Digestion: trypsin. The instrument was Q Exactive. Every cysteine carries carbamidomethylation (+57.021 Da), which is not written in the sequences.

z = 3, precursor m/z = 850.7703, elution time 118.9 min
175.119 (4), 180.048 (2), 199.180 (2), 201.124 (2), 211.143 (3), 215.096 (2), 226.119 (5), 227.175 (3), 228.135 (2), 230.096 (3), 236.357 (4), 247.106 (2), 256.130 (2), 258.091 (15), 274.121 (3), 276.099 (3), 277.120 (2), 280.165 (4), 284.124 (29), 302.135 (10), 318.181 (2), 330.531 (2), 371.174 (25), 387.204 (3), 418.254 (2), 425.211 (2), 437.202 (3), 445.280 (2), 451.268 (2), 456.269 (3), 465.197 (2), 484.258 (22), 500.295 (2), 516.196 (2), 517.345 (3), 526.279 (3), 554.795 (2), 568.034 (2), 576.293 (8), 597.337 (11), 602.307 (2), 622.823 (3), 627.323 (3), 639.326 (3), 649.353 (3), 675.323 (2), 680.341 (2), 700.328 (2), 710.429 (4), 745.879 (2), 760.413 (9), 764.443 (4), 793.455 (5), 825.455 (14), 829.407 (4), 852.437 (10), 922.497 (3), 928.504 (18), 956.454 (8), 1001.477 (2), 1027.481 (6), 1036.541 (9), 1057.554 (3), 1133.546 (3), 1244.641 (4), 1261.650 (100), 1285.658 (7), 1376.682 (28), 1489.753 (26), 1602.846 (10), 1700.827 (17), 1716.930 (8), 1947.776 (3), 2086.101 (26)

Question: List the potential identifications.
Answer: ATEYPCLLILDPQNEFETLRK
Probability correct: 0.99

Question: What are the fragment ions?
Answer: y10 (1261.650), b3-H2O (284.124), y11 (1376.682), y12 (1489.753), y17 (2086.101), internal-PCL (371.174), internal-PCLL (484.258), internal-PC (258.091), y13 (1602.846), b3 (302.135), y8 (1036.541), y6 (793.455), internal-PQ (226.119), internal-PCLLIL (710.429), internal-LL (227.175), internal-CLL (387.204), a4 (437.202), internal-PC-CO (230.096), y7 (922.497), y4 (517.345), internal-CL (274.121), internal-LL-CO (199.180), b4 (465.197), internal-EF (277.120)

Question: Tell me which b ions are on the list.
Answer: b3 and b4.